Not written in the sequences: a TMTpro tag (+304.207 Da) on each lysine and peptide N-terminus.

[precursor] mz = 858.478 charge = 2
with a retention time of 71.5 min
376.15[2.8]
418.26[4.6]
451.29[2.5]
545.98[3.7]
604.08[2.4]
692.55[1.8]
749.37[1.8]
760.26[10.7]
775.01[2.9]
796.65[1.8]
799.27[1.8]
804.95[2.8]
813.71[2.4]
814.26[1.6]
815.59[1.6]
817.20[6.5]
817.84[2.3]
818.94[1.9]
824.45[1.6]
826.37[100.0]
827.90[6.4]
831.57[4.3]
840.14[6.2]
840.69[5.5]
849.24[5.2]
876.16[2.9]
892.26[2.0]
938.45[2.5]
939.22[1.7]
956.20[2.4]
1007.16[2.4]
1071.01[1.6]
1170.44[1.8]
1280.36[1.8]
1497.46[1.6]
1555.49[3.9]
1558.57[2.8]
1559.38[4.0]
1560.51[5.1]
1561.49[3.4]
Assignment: LQVDQM(ox)TEK
Confidence: probable
Modified residues: oxidation on M6
Molecular formula: C61[13C]14H128N14[15N]4O24S
Calculated monoisotopic mass: 1714.9421 Da
Share of listed intensity explained: 14%
Cleavages seen: 4 of 8
Measured neutral mass: 1714.941 Da
Order taken from the database: V3-D4, Q5-E8
Assignments:
- b4, 760.26
- precursor-H2O 2+, 849.24
- b1, 418.26
- b2, 545.98
- y1, 451.29
- y5-H2O, 938.45
- y5, 956.20

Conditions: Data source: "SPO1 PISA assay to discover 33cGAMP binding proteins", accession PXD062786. The specimen is from Bacillus phage SPO1. The study asks which proteins in Bacillus phage SPO1-infected cell lysate bind the bacterial immune signal 3′3′-cGAMP, as part of discovering the anti-CBASS protein Acb4. Lysates were incubated with buffer, 3′3′-cGAMP or 3′3′-cGG, heated across a temperature gradient, and the soluble proteins were compared by TMT-multiplexed proteome integral solubility alteration (PISA) proteomics. Infected lysate plus ligand (200 µM) heated 48–58 °C; soluble fraction reduced, alkylated, precipitated, trypsin/LysC digested, TMTpro 16-plex labelled, pooled, high-pH fractionated (6); Orbitrap Eclipse with FAIMS, 180-min nanoLC, SPS-MS3 quantification. Conditions of this sample: material: phage-infected cell lysate; extract: soluble protein after heat treatment (PISA); multiplexed conditions: buffer control, 3′3′-cGAMP 200 µM, 3′3′-cGG 200 µM; heat gradient 48–58 °C. The proteins had been digested by trypsin. Acquisition: CID on Orbitrap Eclipse. MS2 resolution: low (0.5 m/z tolerance).